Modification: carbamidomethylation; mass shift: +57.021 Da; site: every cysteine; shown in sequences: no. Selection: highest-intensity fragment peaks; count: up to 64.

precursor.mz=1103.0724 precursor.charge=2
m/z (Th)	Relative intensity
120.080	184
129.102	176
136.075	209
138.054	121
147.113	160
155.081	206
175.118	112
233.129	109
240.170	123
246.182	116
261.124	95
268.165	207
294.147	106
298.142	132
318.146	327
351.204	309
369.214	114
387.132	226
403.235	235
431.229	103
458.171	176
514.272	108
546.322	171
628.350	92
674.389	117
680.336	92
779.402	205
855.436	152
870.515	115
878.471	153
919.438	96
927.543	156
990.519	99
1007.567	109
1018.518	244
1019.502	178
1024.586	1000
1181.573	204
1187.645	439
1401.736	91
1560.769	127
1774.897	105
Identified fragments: 1024.586 = y10+ | 1187.645 = y11+ | 318.146 = b3+ | 351.204 = internal PGPV | 1018.518 = b9+ | 403.235 = a4+ | 136.075 = immonium Y | 268.165 = internal PGI | 155.081 = internal PG | 1181.573 = b10+ | 129.102 = y1-H2O+ | 546.322 = y5+ | 147.113 = y1+ | 927.543 = y9+ | 1560.769 = y14+ | 674.389 = y6+ | 246.182 = y2+ | 870.515 = y8+ | 369.214 = internal PGIT | 1007.567 = y10-NH3+ | 233.129 = a2+ | 514.272 = b5-H2O+ | 1774.897 = y16+ | 431.229 = b4+ | 919.438 = b8+ | 261.124 = b2+
Proposed sequence: YPGITLCNVYPGPVQSNVVK [confident]
PTMs: only the fixed ones | Chemical formula: C100H157N25O29S | Mass error: +0.1 ppm | Bonds covered: 13 of 19 | Observed mass: 2204.130 Da | Order taken from the database: Y1-P2, T5-L6, C7-N8, P13-V14, S16-V18

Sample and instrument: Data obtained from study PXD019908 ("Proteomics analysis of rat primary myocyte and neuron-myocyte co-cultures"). Sample source (organism): Rattus norvegicus. Digest: trypsin. Mass spectrometer: Q Exactive.